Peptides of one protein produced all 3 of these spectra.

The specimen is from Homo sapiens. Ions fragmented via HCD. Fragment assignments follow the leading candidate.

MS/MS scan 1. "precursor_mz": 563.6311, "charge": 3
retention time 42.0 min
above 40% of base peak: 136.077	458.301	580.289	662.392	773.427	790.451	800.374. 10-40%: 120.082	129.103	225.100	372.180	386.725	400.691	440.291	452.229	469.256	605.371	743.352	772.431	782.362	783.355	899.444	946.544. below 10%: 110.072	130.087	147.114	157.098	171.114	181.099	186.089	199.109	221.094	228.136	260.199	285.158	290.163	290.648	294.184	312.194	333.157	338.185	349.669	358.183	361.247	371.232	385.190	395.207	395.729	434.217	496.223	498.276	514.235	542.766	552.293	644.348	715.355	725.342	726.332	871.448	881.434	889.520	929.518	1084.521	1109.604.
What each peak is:
  580.29 b6
  136.08 immonium Y
  800.37 b8
  458.30 y4
  662.39 y6
  773.43 y7-NH3
  790.45 y7
  386.73 y7-H2O++
  400.69 b8++
  129.10 y1-H2O
  946.54 y9
  899.44 b9
  372.18 b7++
  743.35 b7
  120.08 immonium F
  782.36 b8-H2O
  452.23 b5
  440.29 y4-H2O
  783.36 b8-NH3
  225.10 b2
  605.37 y5
  889.52 y8
  260.20 y2
  110.07 immonium H
  147.11 y1
  290.65 b6++
  361.25 y3
  181.10 internal PT-H2O
  294.18 y5-H2O++
  221.09 internal YG
  395.21 b4
  871.45 a9
  199.11 internal PT
  715.36 b14++
  333.16 internal QGF
  157.10 internal GV
  228.14 internal VQ
  186.09 internal GQ
  552.29 a6
  338.19 b3
  312.19 internal PTI
  130.09 y1-NH3
  725.34 b7-H2O
  542.77 b11++
  929.52 y9-NH3
  395.73 y7++
  881.43 b9-H2O
  1084.52 b11
  171.11 internal LG
  726.33 b7-NH3
  434.22 b5-H2O
  285.16 internal GVQ
  1109.60 y10
First choice: HSLGGQYGVQGFPTIK
How sure: 0.99

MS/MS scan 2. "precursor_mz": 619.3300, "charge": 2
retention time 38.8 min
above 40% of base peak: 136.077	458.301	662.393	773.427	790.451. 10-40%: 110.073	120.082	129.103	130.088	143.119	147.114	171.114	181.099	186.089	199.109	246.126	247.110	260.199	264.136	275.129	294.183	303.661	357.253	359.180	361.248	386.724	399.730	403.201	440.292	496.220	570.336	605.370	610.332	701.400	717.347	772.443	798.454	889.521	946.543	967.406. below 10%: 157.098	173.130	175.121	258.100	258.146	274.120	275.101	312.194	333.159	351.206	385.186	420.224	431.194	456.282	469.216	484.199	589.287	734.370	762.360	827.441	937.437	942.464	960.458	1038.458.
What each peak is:
  458.30 y4
  662.39 y6
  773.43 y7-NH3
  790.45 y7
  136.08 immonium Y
  946.54 y9
  129.10 y1-H2O
  610.33 prec-H2O++
  147.11 y1
  264.14 a2
  260.20 y2
  403.20 internal GFPT
  120.08 immonium F
  772.44 y7-H2O
  440.29 y4-H2O
  181.10 internal PT-H2O
  605.37 y5
  171.11 internal PT-CO
  199.11 internal PT
  386.72 y7-H2O++
  889.52 y8
  130.09 y1-NH3
  294.18 y5-H2O++
  186.09 internal QG
  361.25 y3
  762.36 b7-H2O
  274.12 b2-H2O
  960.46 b9-H2O
  431.19 b4-NH3
  312.19 internal PTI
  333.16 internal QGF
  157.10 internal GV
First choice: QYGVQGFPTIK
How sure: 0.90

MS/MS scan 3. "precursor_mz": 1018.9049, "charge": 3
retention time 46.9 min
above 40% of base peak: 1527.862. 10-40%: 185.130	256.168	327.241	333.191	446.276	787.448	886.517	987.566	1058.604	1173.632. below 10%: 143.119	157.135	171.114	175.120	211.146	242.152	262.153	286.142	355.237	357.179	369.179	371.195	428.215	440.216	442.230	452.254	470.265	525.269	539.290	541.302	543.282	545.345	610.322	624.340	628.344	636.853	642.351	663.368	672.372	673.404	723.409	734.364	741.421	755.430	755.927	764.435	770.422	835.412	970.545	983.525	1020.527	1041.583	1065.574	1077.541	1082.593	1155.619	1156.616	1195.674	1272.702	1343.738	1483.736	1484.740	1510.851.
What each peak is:
  1527.86 b14
  1173.63 y11
  256.17 internal LAA
  787.45 y7
  987.57 y9
  1058.60 y10
  886.52 y8
  185.13 internal LA
  333.19 y3
  446.28 y4
  764.44 b14++
  1272.70 y12
  262.15 y2
  355.24 internal LAAV
  545.35 y5
  673.40 y6
  157.14 internal LA-CO
  286.14 internal AVD
  755.93 b14-NH3++
  1343.74 y13
  143.12 internal AV-CO
  755.43 b14-H2O++
  175.12 y1
  1156.62 y11-H2O M+1
  357.18 internal AAVD
  1155.62 y11-H2O
  663.37 y13-H2O++
  171.11 internal AV
  242.15 internal AAV
  672.37 y13++
  770.42 y7-NH3
  636.85 y12++
  628.34 y12-NH3++
  1041.58 y10-NH3
  970.55 y9-NH3
First choice: (carb)-AASEVKEQTKGKVKLAAVDATVNQVLASR
How sure: 0.99

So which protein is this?
Protein disulfide-isomerase A6 (PDIA6, Q15084).

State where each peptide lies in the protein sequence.
HSLGGQYGVQGFPTIK (87-102), QYGVQGFPTIK (92-102), AASEVKEQTKGKVKLAAVDATVNQVLASR (203-231).

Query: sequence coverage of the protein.
Coverage by residue: 45 of 440 (10%).